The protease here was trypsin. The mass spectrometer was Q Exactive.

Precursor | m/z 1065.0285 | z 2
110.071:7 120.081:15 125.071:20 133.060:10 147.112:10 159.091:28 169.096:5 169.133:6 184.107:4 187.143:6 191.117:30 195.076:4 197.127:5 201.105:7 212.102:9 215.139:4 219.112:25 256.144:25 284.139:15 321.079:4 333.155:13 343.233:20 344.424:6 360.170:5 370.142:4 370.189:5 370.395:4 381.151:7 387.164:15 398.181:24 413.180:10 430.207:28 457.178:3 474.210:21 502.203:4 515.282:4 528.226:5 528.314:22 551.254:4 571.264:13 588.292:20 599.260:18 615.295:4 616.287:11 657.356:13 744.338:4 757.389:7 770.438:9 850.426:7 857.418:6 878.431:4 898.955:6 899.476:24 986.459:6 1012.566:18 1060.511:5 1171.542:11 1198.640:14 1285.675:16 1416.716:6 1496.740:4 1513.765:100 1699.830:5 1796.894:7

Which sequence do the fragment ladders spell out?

The precursor appears at m/z 1065.0285 with charge 2+; its neutral mass is 2128.042 Da.

The y-ion series, read from the C-terminus, with a start of 19.018 (water plus a proton):
y1 147.112: +128.094 = K
y3 343.233: +196.121 = maybe P + V; order not shown
y5 528.314: +185.081 = maybe A + N, or G + Q; order not shown
y6 657.356: +129.042 = E
y7 770.438: +113.082 = L/I
y8 899.476: +129.038 = E
y9 1012.566: +113.090 = L/I
y10 1198.640: +186.074 = W
y11 1285.675: +87.035 = S
y12 1416.716: +131.041 = M
y13 1513.765: +97.049 = P
y14 1699.830: +186.065 = W
y15 1796.894: +97.064 = P
Subtract the last y ion from the whole peptide (MH+): 332.16 = residues left unassigned

Start at 1.007 (a proton) and follow the b series from the N-terminus:
b2 219.112: +218.105 = maybe A + F; order not shown
b3 333.155: +114.043 = N
b4 430.207: +97.052 = P
b5 616.287: +186.080 = W

These steps get as far as [218.105 Da]NPWPMSWLELE[185.081 Da][196.121 Da]K, leaving the gaps open. Mass does not tell L from I, so L stands for either.

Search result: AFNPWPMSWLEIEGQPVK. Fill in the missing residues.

Gap 218.105 -> AF (218.106)
Gap 185.081 -> GQ (185.080)
Gap 196.121 -> PV (196.121)
The peptide's calculated mass is 2128.045 Da.

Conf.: 0.99
Peaks accounted for: 1513.765 y13+ | 191.117 a2+ | 159.091 immonium W | 430.207 b4+ | 256.144 PW-CO internal | 219.112 b2+ | 899.476 y8+ | 398.181 NPW internal | 528.314 y5+ | 343.233 y3+ | 588.292 a5+ | 599.260 b5-NH3+ | 1012.566 y9+ | 1285.675 y11+ | 120.081 immonium F | 284.139 PW internal | 1198.640 y10+ | 333.155 b3+ | 657.356 y6+ | 616.287 b5+ | 147.112 y1+ | 413.180 b4-NH3+ | 212.102 NP internal | 770.438 y7+ | 757.389 y13++ | 1796.894 y15+ | 850.426 y14++ | 201.105 b2-H2O+ | 1416.716 y12+ | 898.955 y15++ | 169.133 PV-CO internal | 1699.830 y14+ | 197.127 PV internal | 615.295 PMSWL internal | 744.338 PMSWLE internal | 184.107 NP-CO internal | 1496.740 y13-NH3+